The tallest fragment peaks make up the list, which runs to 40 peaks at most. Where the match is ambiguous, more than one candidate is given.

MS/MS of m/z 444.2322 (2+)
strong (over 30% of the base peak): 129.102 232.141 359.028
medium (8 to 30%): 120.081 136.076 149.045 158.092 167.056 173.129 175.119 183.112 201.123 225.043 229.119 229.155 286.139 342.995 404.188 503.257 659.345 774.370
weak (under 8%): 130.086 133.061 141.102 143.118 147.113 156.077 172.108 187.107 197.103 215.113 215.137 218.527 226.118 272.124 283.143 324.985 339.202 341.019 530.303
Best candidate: LDGVVGDGR, probability 99%
Mods: none
Error: -1.1 ppm
Intensity explained: 35%
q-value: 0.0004
Residues whose order the peaks leave open: G6-D7
Peak labels: 175.119 = y1 | 232.141 = y2 | 404.188 = y4 | 503.257 = y5 | 659.345 = y7 | 774.370 = y8 | 229.119 = b2 | 286.139 = b3 | 158.092 = y1-NH3 | 215.113 = y2-NH3 | 201.123 = a2 | 272.124 = internal DGV

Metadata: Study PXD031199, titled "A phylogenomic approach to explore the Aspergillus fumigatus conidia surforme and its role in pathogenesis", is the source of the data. Experimental condition: material: conidial surface peptides (trypsin shaving); medium: potato dextrose agar. Digest: trypsin. Acquired on Q Exactive HF.